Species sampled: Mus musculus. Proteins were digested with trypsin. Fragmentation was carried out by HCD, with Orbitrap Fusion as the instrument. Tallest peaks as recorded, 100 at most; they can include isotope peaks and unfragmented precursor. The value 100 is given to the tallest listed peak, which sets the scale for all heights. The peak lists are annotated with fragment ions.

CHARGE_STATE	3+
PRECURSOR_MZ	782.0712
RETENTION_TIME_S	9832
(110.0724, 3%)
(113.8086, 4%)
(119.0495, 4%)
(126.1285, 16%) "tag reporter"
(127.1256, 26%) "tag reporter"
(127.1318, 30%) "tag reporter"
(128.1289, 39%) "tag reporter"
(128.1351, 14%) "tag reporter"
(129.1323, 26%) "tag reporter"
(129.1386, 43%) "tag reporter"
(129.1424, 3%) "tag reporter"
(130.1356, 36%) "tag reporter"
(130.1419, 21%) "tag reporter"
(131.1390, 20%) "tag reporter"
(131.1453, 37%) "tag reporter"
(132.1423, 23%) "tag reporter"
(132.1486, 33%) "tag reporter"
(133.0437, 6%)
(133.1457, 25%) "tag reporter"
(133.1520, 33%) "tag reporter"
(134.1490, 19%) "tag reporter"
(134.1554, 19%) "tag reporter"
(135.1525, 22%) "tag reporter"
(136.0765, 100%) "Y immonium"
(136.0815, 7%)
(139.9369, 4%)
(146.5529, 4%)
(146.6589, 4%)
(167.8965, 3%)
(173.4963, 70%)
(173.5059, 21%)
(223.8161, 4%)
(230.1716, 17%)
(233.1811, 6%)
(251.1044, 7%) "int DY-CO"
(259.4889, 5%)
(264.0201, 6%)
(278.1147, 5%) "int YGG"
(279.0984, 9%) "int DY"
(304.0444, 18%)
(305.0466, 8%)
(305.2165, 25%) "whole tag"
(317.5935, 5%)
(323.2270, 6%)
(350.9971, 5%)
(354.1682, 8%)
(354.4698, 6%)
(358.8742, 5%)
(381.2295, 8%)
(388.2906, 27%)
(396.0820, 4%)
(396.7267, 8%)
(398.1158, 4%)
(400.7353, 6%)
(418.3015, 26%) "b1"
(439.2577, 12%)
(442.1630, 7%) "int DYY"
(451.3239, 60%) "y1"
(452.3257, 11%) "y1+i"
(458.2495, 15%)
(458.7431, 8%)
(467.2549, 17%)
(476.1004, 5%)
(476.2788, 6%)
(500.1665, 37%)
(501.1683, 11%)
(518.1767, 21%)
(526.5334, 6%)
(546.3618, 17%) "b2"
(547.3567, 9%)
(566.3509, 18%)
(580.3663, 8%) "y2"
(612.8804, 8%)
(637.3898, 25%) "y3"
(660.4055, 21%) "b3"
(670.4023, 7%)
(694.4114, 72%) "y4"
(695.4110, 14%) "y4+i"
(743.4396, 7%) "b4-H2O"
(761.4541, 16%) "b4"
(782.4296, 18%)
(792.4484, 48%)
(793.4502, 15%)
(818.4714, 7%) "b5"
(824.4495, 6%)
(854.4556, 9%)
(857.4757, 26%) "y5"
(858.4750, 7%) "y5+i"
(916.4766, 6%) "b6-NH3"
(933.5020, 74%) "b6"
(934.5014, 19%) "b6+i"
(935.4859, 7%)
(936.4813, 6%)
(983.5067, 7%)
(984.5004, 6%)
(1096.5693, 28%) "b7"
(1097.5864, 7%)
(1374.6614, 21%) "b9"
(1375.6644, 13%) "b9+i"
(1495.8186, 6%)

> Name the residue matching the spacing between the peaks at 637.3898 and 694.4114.
That is a gap of 57.0216, so it matches glycine (G) (residue mass 57.0215).

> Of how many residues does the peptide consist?
15 residues in total.

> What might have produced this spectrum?
[+304.2071]-IQNTGDYYDLYGGEK[+304.2071] 99%